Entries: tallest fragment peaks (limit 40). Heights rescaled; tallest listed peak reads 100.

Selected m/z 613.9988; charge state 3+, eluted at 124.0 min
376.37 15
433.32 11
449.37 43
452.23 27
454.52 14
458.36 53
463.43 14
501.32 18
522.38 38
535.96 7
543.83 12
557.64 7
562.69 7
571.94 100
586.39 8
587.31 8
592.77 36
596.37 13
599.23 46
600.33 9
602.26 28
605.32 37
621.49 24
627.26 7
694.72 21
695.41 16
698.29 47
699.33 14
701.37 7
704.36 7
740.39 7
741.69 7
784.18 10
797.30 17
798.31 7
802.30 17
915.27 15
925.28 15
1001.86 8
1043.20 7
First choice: [+229.1629]-AEVGDTIQVVFYNR 0.99
Explained intensity: 68%
Backbone bonds with an ion: 8 of 13
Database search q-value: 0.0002
Source protein: Hephaestin (HEPH, Q9BQS7)
Position in protein: 462-475
Taxon: Homo sapiens
Peak assignments: b7-18^2 449.37 | y3 452.23 | b7^2 458.36 | y7^2 463.43 | a3 501.32 | b8^2 522.38 | b9-18^2 562.69 | b9^2 571.94 | b4 586.39 | y4 599.23 | y4+i 600.33 | b10^2 621.49 | b11^2 694.72 | y5 698.29 | y5+i 699.33 | b5 701.37 | y6 797.30 | y6+i 798.31 | b6 802.30 | b7 915.27 | y7 925.28

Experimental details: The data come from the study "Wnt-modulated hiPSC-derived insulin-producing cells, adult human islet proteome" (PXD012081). organism=Homo sapiens. Sample conditions: run type: fraction series; material: hiPSC-derived pancreatic endocrine cells and adult pancreatic islets (mixed in TMT pool); extract: basic pH reversed-phase peptide fraction. Proteolysis: trypsin. Instrument used: Orbitrap Fusion. Fragmentation used: CID. Low-resolution MS/MS; allow 0.5 m/z on fragment masses.